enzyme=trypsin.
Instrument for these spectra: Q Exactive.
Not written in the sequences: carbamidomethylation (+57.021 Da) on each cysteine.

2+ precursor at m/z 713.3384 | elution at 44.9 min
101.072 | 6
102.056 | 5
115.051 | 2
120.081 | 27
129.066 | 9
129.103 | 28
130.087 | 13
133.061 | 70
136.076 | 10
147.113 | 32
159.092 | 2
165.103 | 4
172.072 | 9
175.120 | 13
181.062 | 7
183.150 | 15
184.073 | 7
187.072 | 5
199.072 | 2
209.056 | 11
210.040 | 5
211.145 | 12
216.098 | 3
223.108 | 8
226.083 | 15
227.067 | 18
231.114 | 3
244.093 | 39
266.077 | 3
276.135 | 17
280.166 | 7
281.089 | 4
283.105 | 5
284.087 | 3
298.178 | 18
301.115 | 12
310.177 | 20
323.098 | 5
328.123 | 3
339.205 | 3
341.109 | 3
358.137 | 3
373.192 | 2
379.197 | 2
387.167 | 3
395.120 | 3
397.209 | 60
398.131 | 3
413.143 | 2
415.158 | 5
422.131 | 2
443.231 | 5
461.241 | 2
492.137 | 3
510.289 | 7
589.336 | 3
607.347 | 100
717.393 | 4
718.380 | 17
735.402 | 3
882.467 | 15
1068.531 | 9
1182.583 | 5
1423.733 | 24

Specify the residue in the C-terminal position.
Lysine (K).

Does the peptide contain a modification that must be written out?
No, none to report.

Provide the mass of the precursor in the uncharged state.
1424.662 Da, found by subtracting 1.00728 from the m/z and multiplying the difference by 2.

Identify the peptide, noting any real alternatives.
DQNGEFQPISYK 99%

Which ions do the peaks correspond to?
147.113 y1
310.177 y2
397.209 y3
510.289 y4
607.347 y5
735.402 y6
882.467 y7
1068.531 y9
1182.583 y10
244.093 b2
358.137 b3
415.158 b4
129.103 y1-H2O
130.087 y1-NH3
379.197 y3-H2O
589.336 y5-H2O
717.393 y6-H2O
718.380 y6-NH3
226.083 b2-H2O
227.067 b2-NH3
341.109 b3-NH3
398.131 b4-NH3
216.098 a2
172.072 int NG
183.150 int PI-CO
187.072 int GE
211.145 int PI
276.135 int FQ
280.166 int PIS-H2O
283.105 int NGE-H2O
298.178 int PIS
301.115 int NGE
339.205 int QPI
461.241 int PISY
101.072 imm Q
102.056 imm E
120.081 imm F
136.076 imm Y

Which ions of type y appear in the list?
y1, y2, y3, y4, y5, y6, y7, y9 and y10.

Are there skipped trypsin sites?
None.

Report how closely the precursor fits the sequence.
The theoretical value, m/z 713.3359, yields a relative error of +3.5 ppm.